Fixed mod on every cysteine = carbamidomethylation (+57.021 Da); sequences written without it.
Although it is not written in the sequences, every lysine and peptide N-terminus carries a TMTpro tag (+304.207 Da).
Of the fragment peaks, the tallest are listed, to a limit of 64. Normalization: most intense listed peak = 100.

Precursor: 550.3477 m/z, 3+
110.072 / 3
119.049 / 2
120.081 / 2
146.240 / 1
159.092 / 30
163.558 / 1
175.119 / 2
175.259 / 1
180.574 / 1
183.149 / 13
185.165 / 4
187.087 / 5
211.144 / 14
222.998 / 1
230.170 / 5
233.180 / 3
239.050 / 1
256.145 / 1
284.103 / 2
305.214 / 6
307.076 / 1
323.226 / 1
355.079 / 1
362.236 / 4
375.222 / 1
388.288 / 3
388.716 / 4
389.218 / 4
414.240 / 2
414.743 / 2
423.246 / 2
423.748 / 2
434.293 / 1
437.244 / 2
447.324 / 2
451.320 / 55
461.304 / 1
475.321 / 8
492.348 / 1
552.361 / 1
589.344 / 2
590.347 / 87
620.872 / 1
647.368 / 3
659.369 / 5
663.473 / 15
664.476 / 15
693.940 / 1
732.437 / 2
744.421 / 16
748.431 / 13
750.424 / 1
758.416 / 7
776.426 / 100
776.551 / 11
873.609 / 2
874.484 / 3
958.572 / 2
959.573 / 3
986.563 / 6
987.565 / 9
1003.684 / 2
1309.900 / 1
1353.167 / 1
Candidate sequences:
  GLDWPLIVK (confidence 99%)
Mods: only the fixed ones
Chemical formula: C67[13C]14H131N13[15N]4O18
Theoretical neutral mass: 1648.0209 Da
Precursor mass error: +0.2 ppm
Share of listed intensity explained: 74%
Bond coverage: 7 of 8
Species: Python bivittatus
Stretches of unproven order: I7-V8
Peak annotations: imm W (159.092), int PL-28 (183.149), int PL (211.144), intact tag (305.214), b1 (362.236), y1-17 (434.293), a2 (447.324), y1 (451.320), b2 (475.321), b3 (590.347), y3 (663.473), a4 (748.431), b4-18 (758.416), b4 (776.426), y4 (776.551), y5 (873.609), a6 (958.572), b6 (986.563)

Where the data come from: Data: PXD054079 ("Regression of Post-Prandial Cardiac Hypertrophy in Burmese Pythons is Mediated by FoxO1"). organism=Python bivittatus. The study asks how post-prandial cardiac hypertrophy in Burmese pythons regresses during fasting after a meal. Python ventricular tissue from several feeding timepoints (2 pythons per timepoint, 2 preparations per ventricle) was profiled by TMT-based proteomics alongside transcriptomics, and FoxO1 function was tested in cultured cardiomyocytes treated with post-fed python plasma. Conditions of this sample: material: heart ventricle tissue; mixed: pooled feeding timepoints (TMT multiplex). The peptides come from proteins digested with trypsin. Mass spectrometer used: Q Exactive HF-X. Where isotope peaks gave a fragment's charge, it was converted to its singly charged m/z.